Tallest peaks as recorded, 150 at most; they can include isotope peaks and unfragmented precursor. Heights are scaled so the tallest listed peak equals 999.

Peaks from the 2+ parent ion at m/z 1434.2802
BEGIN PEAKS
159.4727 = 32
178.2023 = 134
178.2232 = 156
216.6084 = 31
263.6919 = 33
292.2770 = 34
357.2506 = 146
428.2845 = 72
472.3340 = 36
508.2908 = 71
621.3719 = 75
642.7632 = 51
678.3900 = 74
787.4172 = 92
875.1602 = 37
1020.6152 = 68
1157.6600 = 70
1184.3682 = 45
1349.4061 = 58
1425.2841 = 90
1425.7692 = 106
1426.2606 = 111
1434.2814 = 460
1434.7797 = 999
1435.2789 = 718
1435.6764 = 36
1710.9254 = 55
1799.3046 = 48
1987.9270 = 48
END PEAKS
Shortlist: {"TVLGHLGITKVFSNGADLSGITEEAPLK": 0.90}
Modified residues: none
Molecular formula: C128H211N33O41
Calculated monoisotopic mass: 2866.5440 Da
Mass error: +0.6 ppm
Bonds covered: 8 of 27
Fragment matches: 357.2506 y3, 428.2845 y4, 508.2908 b5, 621.3719 b6, 678.3900 b7, 787.4172 y7, 1020.6152 b10, 1157.6600 y11, 1425.2841 prec-H2O(2+), 1434.2814 prec(2+), 1434.7797 prec(2+) isotope, 1435.2789 prec(2+) 2nd isotope, 1710.9254 b17

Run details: Sample from Macaca mulatta. Sample details: material: depleted plasma; health: cortical injury of primary motor cortex; time: 14 days after injury (before second infusion). Digest: trypsin. Fragment spectra were generated by HCD and measured on Orbitrap Fusion Lumos.